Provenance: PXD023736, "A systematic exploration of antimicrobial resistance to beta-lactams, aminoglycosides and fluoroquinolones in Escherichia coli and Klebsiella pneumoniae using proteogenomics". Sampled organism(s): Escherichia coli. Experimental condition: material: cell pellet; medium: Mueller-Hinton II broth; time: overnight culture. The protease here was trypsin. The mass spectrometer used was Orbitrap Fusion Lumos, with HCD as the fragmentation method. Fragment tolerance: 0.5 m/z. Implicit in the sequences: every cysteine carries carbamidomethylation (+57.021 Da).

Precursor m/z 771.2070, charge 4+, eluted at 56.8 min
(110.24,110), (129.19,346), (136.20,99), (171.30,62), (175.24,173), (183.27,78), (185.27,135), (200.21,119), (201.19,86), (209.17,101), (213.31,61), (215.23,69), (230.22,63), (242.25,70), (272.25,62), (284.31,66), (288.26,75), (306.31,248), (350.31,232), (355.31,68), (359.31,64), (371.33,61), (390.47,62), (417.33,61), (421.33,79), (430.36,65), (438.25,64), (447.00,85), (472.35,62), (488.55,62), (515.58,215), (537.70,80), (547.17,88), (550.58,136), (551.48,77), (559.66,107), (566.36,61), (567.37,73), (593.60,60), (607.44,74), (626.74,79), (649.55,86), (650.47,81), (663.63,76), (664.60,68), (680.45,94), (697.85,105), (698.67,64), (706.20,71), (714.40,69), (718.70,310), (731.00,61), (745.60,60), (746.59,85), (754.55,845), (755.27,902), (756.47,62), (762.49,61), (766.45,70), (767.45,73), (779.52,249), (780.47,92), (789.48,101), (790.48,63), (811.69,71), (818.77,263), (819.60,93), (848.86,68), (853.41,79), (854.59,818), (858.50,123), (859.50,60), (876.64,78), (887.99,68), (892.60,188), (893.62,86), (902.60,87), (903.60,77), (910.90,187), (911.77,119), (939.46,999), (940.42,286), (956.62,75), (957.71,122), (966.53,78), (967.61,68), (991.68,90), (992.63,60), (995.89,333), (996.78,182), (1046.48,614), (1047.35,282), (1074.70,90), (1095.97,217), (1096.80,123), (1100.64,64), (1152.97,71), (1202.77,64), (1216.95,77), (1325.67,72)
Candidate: VLHATQELVTLGLAKPILIGRPNVIEMR
Reliability: almost certain
Modifications: none | Precursor error: +3.0 ppm | Explained intensity: 44% | Cleavages seen: 16 of 27 | Protein: NADP-dependent malic enzyme (maeB, P76558) | Protein positions: 455-482 | Species: Escherichia coli | Observed mass: 3080.799 Da
Fragment annotation:
110.24: imm(H)
175.24: y1
185.27: a2
213.31: b2
288.26: y2-H2O
306.31: y2
350.31: b3
417.33: y3-H2O
421.33: b4
447.00: b8++
547.17: b10++
649.55: y11++
754.55: y13++
762.49: b7-NH3
779.52: b7
780.47: b7 isotope
818.77: y14++
858.50: y7
859.50: y7 isotope
892.60: b8
893.62: b8 isotope
910.90: y16++
939.46: y17++
957.71: y26+++
991.68: b9
992.63: b9 isotope
995.89: y18++
1046.48: y19++
1074.70: b10-H2O
1095.97: y20++
1216.95: y22++